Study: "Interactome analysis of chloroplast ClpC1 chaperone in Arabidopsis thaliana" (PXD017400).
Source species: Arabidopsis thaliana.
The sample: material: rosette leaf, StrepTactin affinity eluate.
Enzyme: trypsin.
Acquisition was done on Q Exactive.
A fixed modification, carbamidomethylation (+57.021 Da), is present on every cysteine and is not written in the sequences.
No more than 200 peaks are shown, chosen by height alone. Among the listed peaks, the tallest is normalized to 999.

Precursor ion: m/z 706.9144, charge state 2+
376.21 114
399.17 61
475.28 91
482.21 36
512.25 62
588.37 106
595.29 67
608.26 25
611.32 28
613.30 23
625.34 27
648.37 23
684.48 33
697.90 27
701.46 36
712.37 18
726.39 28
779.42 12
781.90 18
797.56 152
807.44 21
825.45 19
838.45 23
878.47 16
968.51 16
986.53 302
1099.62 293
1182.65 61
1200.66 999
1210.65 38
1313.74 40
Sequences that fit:
- VITLD[-18.0106]MGLLVAGTK (85%)
Modified residues: dehydration on D5
Elemental formula: C64H113N15O18S
Intensity explained: 79%
Cleavages seen: 8 of 13
Order taken from the database: D5-G7, A11-K14
Fragment annotation: 376.21 = y4; 399.17 = internal LD[-18.0106]MG; 475.28 = y5; 588.37 = y6; 648.37 = y13-H2O++; 697.90 = precursor-H2O++; 701.46 = y7; 712.37 = b7; 807.44 = b8-H2O; 825.45 = b8; 968.51 = y10-H2O; 986.53 = y10; 1099.62 = y11; 1182.65 = y12-H2O; 1200.66 = y12; 1313.74 = y13